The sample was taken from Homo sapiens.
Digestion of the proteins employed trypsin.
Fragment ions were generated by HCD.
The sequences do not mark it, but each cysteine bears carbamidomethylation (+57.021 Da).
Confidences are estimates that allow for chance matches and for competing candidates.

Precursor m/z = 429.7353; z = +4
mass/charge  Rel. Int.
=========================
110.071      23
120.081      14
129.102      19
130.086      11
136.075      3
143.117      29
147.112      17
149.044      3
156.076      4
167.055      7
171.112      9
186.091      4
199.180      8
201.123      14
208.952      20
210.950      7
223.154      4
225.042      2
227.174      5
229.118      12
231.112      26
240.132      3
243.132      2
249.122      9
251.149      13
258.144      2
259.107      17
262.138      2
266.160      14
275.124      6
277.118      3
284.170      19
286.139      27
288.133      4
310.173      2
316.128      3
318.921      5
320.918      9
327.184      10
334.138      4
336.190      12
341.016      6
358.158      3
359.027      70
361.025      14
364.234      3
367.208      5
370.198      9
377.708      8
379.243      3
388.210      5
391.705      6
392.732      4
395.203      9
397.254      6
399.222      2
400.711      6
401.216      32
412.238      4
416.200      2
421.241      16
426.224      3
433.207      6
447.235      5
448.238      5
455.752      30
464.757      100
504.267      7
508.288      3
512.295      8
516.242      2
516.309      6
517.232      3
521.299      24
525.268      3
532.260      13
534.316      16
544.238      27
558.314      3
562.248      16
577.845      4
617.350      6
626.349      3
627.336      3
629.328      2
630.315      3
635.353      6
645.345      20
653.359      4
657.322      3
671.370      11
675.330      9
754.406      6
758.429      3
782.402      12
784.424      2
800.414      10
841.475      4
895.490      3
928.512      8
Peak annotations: 147.112 is y1 +K; 284.170 is y2 +H; 397.254 is y3 +L; 534.316 is y4 +H; 671.370 is y5 +H; 336.190 is y5²⁺; 392.732 is y6²⁺ +L; 841.475 is y7 +G; 421.241 is y7²⁺; 928.512 is y8 +S; 464.757 is y8²⁺; 310.173 is y8³⁺; 521.299 is y9²⁺ +I; 577.845 is y10²⁺ +L; 635.353 is y11²⁺ +D; 277.118 is b2 +EF; 334.138 is b3 +G; 562.248 is b5 +ID; 675.330 is b6 +L; 129.102 is y1-H2O; 130.086 is y1-NH3; 266.160 is y2-H2O; 379.243 is y3-H2O; 455.752 is y8-H2O²⁺; 512.295 is y9-H2O²⁺; 626.349 is y11-H2O²⁺; 259.107 is b2-H2O; 316.128 is b3-H2O; 544.238 is b5-H2O; 657.322 is b6-H2O; 249.122 is a2; 143.117 is int. GI-CO; 171.112 is int. GI; 199.180 is int. LI-CO; 201.123 is int. IS; 223.154 is int. LH-CO; 227.174 is int. LI; 229.118 is int. ID; 240.132 is int. ISG-H2O; 251.149 is int. LH; 258.144 is int. ISG; 275.124 is int. HH; 286.139 is int. GID; 388.210 is int. LHH; 395.203 is int. SGLH; 399.222 is int. GIDL; 433.207 is int. FGID; 525.268 is int. HHLH; 110.071 is immonium H; 120.081 is immonium F
Proposed peptide: EFGIDLISGLHHLHK
Confidence: very high
Alternatives: none
Molecular formula: C79H122N22O21 | Theoretical neutral mass: 1714.9155 Da | Matched intensity: 61% | Protein: Serine/threonine-protein kinase ULK4 (ULK4, Q96C45) | Neutral mass: 1714.912 Da | Residues the ladder does not order: E1-F2